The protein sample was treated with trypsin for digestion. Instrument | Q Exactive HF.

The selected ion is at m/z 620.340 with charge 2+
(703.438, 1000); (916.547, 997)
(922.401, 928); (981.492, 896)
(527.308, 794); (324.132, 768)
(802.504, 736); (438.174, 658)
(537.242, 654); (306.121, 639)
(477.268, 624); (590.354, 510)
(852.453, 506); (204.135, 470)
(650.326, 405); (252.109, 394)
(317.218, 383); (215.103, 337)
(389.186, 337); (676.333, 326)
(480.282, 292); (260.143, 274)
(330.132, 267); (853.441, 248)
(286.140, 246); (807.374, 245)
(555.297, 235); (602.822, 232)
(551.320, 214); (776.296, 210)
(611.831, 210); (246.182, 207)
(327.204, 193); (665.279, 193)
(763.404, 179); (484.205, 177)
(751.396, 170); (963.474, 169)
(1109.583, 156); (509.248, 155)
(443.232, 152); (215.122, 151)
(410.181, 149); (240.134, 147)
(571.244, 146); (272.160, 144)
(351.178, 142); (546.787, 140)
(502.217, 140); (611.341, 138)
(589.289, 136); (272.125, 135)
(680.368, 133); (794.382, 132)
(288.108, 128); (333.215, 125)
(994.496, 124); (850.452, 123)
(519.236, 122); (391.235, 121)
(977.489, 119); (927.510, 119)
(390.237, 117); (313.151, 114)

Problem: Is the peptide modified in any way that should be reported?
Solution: No.

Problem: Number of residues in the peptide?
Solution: The peptide is 12 residues long.

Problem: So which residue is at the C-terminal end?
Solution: Lysine (K)

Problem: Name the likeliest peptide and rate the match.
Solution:
1) GEHNVLLSGSVK (99%)

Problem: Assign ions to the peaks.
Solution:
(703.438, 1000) y7; (916.547, 997) y9
(922.401, 928) none; (981.492, 896) none
(527.308, 794) y10^2; (324.132, 768) b3
(802.504, 736) y8; (438.174, 658) b4
(537.242, 654) b5; (306.121, 639) b3-H2O
(477.268, 624) y5; (590.354, 510) y6
(852.453, 506) none; (204.135, 470) none
(650.326, 405) b6; (252.109, 394) int HN
(317.218, 383) none; (215.103, 337) none
(389.186, 337) none; (676.333, 326) none
(480.282, 292) none; (260.143, 274) none
(330.132, 267) none; (853.441, 248) none
(286.140, 246) none; (807.374, 245) none
(555.297, 235) none; (602.822, 232) none
(551.320, 214) none; (776.296, 210) none
(611.831, 210) parent-NH3^2; (246.182, 207) y2
(327.204, 193) int NVL; (665.279, 193) none
(763.404, 179) b7; (484.205, 177) none
(751.396, 170) none; (963.474, 169) none
(1109.583, 156) none; (509.248, 155) a5
(443.232, 152) none; (215.122, 151) none
(410.181, 149) a4; (240.134, 147) none
(571.244, 146) none; (272.160, 144) none
(351.178, 142) int HNV; (546.787, 140) none
(502.217, 140) none; (611.341, 138) parent-H2O^2
(589.289, 136) none; (272.125, 135) none
(680.368, 133) none; (794.382, 132) none
(288.108, 128) none; (333.215, 125) y3
(994.496, 124) b10; (850.452, 123) b8
(519.236, 122) b5-H2O; (391.235, 121) none
(977.489, 119) none; (927.510, 119) none
(390.237, 117) y4; (313.151, 114) none
Probable second peptide in the scan: MKETAEAYLGK (2+), giving y2 at 204.135, b2 at 260.143, y3 at 317.218, b3 at 389.186, y4 at 480.282, y5 at 551.320, y7 at 751.396, y8 at 852.453, y9 at 981.492, y10 at 1109.583